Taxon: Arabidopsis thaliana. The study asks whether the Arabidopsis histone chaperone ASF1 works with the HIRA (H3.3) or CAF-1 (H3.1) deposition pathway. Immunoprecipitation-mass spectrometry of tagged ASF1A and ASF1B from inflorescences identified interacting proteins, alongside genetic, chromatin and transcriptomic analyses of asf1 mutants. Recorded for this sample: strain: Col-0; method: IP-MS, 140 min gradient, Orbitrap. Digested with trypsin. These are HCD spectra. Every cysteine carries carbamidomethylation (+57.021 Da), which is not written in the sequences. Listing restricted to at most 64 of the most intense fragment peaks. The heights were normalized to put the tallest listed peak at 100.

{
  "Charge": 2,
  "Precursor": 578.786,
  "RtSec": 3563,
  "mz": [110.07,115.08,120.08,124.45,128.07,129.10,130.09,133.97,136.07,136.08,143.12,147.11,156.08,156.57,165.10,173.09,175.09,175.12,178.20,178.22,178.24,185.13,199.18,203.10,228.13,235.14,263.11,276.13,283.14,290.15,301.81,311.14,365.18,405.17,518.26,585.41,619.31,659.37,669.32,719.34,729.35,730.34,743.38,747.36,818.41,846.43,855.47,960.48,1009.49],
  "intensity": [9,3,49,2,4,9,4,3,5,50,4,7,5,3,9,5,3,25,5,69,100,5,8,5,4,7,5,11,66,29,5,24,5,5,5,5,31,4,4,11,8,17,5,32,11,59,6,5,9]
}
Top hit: FYVQTLDDR (99%)
Calculated monoisotopic mass: 1155.5560 Da
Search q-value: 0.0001
Order not shown by the fragments: none
Assignments: y1 = 175.12, y2 = 290.15, y3 = 405.17, y4 = 518.26, y5 = 619.31, y6 = 747.36, y7 = 846.43, y8 = 1009.49, b2 = 311.14, y6-18 = 729.35, y6-17 = 730.34, y6-18^2 = 365.18, a2 = 283.14, internal VQ = 228.13, imm. F = 120.08, imm. Y = 136.08